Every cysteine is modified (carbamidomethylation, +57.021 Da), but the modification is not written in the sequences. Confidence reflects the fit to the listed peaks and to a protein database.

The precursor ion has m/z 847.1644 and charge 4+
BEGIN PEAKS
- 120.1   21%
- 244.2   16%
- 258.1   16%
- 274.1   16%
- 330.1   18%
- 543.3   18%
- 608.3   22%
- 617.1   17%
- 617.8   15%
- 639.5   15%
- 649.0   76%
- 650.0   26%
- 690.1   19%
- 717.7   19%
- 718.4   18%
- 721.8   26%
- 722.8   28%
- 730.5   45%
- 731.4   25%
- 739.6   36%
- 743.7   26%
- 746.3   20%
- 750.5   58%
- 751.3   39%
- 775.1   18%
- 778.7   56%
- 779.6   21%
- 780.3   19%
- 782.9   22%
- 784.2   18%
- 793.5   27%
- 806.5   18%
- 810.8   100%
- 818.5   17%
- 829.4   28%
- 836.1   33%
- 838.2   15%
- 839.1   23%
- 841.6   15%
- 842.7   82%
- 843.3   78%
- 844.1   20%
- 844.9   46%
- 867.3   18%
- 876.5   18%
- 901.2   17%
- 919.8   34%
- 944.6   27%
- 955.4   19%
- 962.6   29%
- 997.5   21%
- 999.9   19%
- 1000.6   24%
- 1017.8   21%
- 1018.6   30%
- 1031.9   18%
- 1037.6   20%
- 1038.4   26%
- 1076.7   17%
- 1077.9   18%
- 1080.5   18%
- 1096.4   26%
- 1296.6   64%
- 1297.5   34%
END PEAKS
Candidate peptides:
- LGAN[Deamidated]GSHIPQTSSVFSIEVYPEDHSELQSVR selected as M+1: 85%
- anything else: 15%
Formula: C147H226N40O52 | Calculated monoisotopic mass: 3383.6270 Da | Explained intensity: 23% | Bonds covered: 7 of 30 | Protein match: Dystroglycan 1 (DAG1, Q14118) | Measured neutral mass: 3384.628 Da (M+1 peak)
Peak labels:
y(2)	274.1
y(7)	818.5
y(8)	955.4
y(11)	1296.6
y(11)^2	649.0
y(12)^2	730.5
y(15)^2	901.2
y(16)^2	944.6
p-H2O^4	842.7
imm. F	120.1
y(11) iso1	1297.5

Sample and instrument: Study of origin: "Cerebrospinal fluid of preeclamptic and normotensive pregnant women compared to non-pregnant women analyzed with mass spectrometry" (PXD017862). Sample origin: Homo sapiens. Recorded for this sample: material: cerebrospinal fluid. Enzyme used for proteolysis: trypsin. The fragmentation method was HCD, and the measurements were made on Orbitrap Fusion Lumos. The fragment scans are low resolution (about ±0.5 m/z).